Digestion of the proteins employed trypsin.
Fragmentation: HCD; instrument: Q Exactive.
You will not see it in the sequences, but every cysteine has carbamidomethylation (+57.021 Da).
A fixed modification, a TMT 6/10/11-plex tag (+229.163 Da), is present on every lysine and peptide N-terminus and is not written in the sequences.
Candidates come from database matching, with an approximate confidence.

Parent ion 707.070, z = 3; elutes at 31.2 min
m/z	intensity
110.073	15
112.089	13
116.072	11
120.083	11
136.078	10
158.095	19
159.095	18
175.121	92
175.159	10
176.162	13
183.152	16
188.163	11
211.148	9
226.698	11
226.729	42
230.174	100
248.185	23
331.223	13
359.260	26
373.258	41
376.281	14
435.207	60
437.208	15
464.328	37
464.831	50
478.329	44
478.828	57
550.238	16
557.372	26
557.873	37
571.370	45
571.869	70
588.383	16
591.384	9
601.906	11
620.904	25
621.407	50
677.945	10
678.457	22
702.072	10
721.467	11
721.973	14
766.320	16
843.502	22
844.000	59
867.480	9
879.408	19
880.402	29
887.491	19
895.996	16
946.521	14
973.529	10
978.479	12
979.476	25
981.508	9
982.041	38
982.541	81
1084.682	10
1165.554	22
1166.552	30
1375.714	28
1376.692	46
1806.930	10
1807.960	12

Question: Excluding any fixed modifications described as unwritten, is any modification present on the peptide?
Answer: Negative.

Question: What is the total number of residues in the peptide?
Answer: Its length is 14 residues.

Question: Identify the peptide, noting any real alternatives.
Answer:
* TGKPIWVISEDMER (0.98)

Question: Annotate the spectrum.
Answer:
| m/z | ion |
|---|---|
| 175.121 | y1+ |
| 435.207 | y3+ |
| 550.238 | y4+ |
| 766.320 | y6+ |
| 879.408 | y7+ |
| 978.479 | y8+ |
| 331.223 | b1+ |
| 373.258 | b3++ |
| 478.329 | b5++ |
| 571.370 | b6++ |
| 620.904 | b7++ |
| 158.095 | y1-NH3+ |
| 112.089 | imm(R-NH3) |
| 159.095 | imm(W) |
| 230.174 | whole tag |

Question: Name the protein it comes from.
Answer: Chloroplastic ATP-dependent Clp protease proteolytic subunit 1 (clpP1, P56772), residues 162 to 175; it is shared, with other genes numbering 1.